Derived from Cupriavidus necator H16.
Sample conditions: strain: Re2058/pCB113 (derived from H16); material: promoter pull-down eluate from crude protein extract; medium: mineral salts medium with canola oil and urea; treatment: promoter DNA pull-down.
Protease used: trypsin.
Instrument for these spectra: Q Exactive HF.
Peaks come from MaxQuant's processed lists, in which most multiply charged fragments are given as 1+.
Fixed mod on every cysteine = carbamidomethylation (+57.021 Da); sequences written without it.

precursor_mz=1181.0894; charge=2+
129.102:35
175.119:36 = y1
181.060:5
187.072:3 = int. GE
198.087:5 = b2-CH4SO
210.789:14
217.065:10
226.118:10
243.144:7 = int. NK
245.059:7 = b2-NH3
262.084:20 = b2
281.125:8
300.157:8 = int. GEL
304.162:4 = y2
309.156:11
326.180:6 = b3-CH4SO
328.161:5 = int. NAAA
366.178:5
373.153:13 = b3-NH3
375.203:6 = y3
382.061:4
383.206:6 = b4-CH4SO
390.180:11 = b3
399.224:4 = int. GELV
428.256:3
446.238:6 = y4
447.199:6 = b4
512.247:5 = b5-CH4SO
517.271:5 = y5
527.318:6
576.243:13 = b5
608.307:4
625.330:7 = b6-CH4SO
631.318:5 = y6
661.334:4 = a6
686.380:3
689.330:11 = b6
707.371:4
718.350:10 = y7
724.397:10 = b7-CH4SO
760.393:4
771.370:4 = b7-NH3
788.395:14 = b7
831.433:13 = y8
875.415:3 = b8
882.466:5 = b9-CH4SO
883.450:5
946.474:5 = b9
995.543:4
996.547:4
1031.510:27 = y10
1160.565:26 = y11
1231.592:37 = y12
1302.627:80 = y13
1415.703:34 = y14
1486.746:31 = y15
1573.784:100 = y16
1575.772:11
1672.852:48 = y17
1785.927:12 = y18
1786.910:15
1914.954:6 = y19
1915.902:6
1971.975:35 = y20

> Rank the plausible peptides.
{"M[Oxidation]NKGELVSAIAAEAELSNAAAER": 0.99}

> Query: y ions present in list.
y1, y2, y3, y4, y5, y6, y7, y8, y10, y11, y12, y13, y14, y15, y16, y17, y18, y19 and y20.

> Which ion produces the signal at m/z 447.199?
At m/z 447.199: b4, corresponding to the first 4 residues (MNKG), charge 1+.